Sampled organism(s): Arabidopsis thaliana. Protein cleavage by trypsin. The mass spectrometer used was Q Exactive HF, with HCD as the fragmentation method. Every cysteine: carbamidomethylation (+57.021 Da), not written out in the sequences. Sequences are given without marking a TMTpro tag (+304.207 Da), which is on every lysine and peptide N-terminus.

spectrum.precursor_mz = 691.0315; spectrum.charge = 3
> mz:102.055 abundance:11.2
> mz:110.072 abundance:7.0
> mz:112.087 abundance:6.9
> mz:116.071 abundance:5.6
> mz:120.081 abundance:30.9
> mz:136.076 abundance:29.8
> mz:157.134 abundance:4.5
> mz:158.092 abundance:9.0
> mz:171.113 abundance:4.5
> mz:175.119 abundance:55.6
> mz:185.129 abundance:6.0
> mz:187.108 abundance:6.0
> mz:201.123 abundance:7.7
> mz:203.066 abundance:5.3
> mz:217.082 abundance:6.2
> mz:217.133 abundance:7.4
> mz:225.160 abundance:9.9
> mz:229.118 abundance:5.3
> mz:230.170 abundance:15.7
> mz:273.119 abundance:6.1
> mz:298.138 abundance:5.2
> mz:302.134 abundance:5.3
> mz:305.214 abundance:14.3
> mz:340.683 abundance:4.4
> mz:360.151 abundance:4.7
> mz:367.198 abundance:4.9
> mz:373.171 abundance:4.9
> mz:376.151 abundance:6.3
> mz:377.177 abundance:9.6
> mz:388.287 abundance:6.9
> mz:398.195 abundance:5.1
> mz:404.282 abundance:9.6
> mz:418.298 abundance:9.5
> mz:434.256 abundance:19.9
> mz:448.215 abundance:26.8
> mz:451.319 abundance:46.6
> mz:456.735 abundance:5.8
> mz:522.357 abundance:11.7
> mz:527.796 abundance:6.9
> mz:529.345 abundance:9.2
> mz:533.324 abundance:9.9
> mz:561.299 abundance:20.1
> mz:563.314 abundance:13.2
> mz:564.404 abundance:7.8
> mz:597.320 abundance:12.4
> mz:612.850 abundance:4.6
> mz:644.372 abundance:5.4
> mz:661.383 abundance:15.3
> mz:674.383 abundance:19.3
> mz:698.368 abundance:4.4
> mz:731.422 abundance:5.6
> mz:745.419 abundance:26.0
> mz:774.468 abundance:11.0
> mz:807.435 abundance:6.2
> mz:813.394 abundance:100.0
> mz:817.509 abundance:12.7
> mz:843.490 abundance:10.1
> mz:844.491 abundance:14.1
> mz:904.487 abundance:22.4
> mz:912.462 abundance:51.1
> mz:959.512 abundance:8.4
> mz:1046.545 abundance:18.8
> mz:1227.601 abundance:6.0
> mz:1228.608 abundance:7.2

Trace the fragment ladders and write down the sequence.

The precursor's neutral mass is 2070.073 Da, given m/z 691.0315 and charge 3+.

y ladder (C-terminus first), start = water + proton (19.018):
y1 175.119: +156.101 = R
y3 377.177: +202.058 = a gap that could be A + M, or D + S
y4 448.215: +71.038 = A
y5 561.299: +113.084 = L/I
y6 674.383: +113.084 = L/I
y7 745.419: +71.036 = A
y8 844.491: +99.072 = V
y9 959.512: +115.021 = D
y10 1046.545: +87.033 = S
How far from the last y ion to MH+? 1024.53 = residues left unassigned

Reading from the N-terminal end, the b series starts at a proton (1.007):
b1 434.256: +433.249 = E with the terminal +304.21
b2 597.320: +163.064 = Y
b3 698.368: +101.048 = T
b4 813.394: +115.026 = D
b5 912.462: +99.068 = V
b ion 1227.601: +315.139 = a gap that could be E + W

Joining the ladders at b 912.462 and y 1046.545: 113.08 = L/I

That gives EYTDVLSDVALLA[202.058 Da]R; these steps do not settle the rest. Any L could be I.

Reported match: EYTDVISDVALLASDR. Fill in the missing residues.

Gap 202.058 -> SD (202.059)
Whole peptide: calculated 2070.081 Da, measured 2070.073.

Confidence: 99%
Fragment ions: 102.055 E immonium, 112.087 R-NH3 immonium, 136.076 Y immonium, 157.134 internal AL-CO, 158.092 y(1)-NH3, 171.113 internal VA, 175.119 y(1), 185.129 internal AL, 201.123 internal IS, 203.066 internal SD, 217.082 internal TD, 273.119 y(2)-NH3, 302.134 internal SDV, 305.214 intact tag, 360.151 y(3)-NH3, 373.171 internal SDVA, 377.177 y(3), 434.256 b(1), 448.215 y(4), 561.299 y(5), 597.320 b(2), 674.383 y(6), 698.368 b(3), 745.419 y(7), 813.394 b(4), 844.491 y(8), 912.462 b(5), 959.512 y(9), 1046.545 y(10), 1227.601 b(8), 1228.608 b(8) iso1